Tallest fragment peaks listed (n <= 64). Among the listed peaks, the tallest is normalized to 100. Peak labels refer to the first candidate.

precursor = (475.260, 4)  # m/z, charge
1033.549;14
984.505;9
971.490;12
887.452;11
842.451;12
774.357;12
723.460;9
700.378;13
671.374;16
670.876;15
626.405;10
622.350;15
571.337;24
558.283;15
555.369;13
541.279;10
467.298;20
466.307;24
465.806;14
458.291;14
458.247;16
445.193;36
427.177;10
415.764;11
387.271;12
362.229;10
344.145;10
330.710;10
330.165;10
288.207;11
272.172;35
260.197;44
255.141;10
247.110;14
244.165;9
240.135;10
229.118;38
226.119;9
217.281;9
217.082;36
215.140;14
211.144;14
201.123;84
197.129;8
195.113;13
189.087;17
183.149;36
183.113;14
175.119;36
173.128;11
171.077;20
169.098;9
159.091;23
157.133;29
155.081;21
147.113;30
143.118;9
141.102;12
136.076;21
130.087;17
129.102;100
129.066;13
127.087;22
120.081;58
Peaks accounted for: y1 (147.113), y2 (260.197), y9 (1033.549), y11(2+) (622.350), y12(2+) (670.876), b2 (217.082), b3 (330.165), b4 (445.193), b5 (558.283), y1-H2O (129.102), y1-NH3 (130.087), y6-H2O (671.374), b4-H2O (427.177), a2 (189.087), internal-DID (344.145)
Candidate peptides:
1) TDIDLPPLSEKDKADLK 99%
Modified residues: none; Calculated monoisotopic mass: 1897.0044 Da; Explained intensity: 31%

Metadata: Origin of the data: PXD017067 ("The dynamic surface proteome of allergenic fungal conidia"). Live conidia washed in ammonium bicarbonate, shaved with trypsin for 5 min, filtered and dried; secreted proteins purified by C4 SPE and digested. Nano-RSLC C18 reversed-phase, Q Exactive Plus/HF, positive mode, Top10 DDA with HCD. Sample details: organism: Alternaria alternata; material: resting conidia. Proteins were subjected to digestion with trypsin.